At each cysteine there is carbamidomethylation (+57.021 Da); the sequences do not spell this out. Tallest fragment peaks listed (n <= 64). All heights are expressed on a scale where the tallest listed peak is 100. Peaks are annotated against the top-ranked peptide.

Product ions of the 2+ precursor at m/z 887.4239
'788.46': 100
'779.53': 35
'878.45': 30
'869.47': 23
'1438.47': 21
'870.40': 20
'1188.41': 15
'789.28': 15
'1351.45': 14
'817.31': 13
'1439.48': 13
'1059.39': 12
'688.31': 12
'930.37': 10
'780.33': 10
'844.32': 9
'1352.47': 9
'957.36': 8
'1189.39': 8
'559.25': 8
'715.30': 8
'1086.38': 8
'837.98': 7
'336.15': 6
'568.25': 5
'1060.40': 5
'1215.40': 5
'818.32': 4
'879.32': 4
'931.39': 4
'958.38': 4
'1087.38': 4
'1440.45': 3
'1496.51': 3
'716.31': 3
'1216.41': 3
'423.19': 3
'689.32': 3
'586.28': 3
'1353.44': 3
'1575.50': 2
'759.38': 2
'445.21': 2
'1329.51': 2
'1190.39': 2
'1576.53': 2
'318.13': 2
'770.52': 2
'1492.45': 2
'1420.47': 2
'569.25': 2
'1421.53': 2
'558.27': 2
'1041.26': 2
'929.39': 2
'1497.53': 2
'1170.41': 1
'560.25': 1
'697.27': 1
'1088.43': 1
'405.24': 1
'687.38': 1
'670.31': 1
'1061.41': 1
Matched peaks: 445.21 [y3], 559.25 [y4], 688.31 [y5], 817.31 [y6], 930.37 [y7], 1059.39 [y8], 1188.41 [y9], 1351.45 [y10], 1438.47 [y11], 788.46 [y12(2+)], 837.98 [y13(2+)], 336.15 [b3], 423.19 [b4], 586.28 [b5], 715.30 [b6], 844.32 [b7], 957.36 [b8], 1086.38 [b9], 1215.40 [b10], 1329.51 [b11], 1170.41 [y9-18], 779.53 [y12-18(2+)], 318.13 [b3-18], 568.25 [b5-18], 697.27 [b6-18], 878.45 [p-18(2+)], 560.25 [y4 isotope], 569.25 [b5-18 isotope], 689.32 [y5 isotope], 716.31 [b6 isotope], 818.32 [y6 isotope], 931.39 [y7 isotope], 958.38 [b8 isotope], 1060.40 [y8 isotope], 1087.38 [b9 isotope], 1189.39 [y9 isotope], 1216.41 [b10 isotope], 1352.47 [y10 isotope], 1439.48 [y11 isotope]
Proposed peptides: {"VVHSYEELEENYTR[+6.0201]": 0.99}
Formula: C71[13C]6H114N20O28; Calculated monoisotopic mass: 1772.8313 Da; Precursor mass error: +1.1 ppm; Explained intensity: 78%; Bond coverage: 11 of 13; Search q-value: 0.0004; Species: Homo sapiens; Observed mass: 1772.833 Da

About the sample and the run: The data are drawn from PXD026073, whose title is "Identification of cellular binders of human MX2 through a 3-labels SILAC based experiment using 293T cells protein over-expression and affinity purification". Sample organism: Homo sapiens. Sample details: strain: 293T; material: cell lysate; extract: streptavidin affinity purification. Digested with trypsin. Data were collected on LTQ Orbitrap Velos. Low-resolution MS/MS; allow 0.5 m/z on fragment masses.